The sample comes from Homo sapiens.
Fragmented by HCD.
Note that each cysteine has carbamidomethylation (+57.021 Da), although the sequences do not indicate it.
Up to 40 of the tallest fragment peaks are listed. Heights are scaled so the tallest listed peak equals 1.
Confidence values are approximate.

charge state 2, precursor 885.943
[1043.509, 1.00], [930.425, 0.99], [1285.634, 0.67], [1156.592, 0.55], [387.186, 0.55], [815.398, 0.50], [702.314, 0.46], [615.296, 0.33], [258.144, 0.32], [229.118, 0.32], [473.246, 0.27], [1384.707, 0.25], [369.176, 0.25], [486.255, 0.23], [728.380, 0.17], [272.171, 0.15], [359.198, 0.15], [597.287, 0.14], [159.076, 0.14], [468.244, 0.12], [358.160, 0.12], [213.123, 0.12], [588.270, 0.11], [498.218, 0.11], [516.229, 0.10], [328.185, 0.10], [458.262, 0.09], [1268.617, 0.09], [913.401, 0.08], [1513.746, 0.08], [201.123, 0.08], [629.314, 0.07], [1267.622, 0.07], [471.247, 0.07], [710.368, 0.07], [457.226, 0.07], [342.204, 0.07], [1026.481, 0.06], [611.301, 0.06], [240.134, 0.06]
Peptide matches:
- SAVEVEILDINDNSPR | 0.99
Formula: C74H123N21O29
Matched intensity: 95%
Neutral mass: 1769.871 Da
Stretches of unproven order: S1-A2, P15-R16
Ion assignments: 272.171 [y2]; 359.198 [y3]; 473.246 [y4]; 588.270 [y5]; 702.314 [y6]; 815.398 [y7]; 930.425 [y8]; 1043.509 [y9]; 1156.592 [y10]; 1285.634 [y11]; 1384.707 [y12]; 1513.746 [y13]; 159.076 [b2]; 258.144 [b3]; 387.186 [b4]; 486.255 [b5]; 615.296 [b6]; 728.380 [b7]; 913.401 [y8-NH3]; 1026.481 [y9-NH3]; 1267.622 [y11-H2O]; 1268.617 [y11-NH3]; 240.134 [b3-H2O]; 369.176 [b4-H2O]; 468.244 [b5-H2O]; 597.287 [b6-H2O]; 710.368 [b7-H2O]; 458.262 [a5]; 201.123 [VE-CO internal]; 229.118 [VE internal]; 328.185 [VEV internal]; 342.204 [VEI internal]; 358.160 [EVE internal]; 457.226 [VEVE internal]; 471.247 [EVEI internal]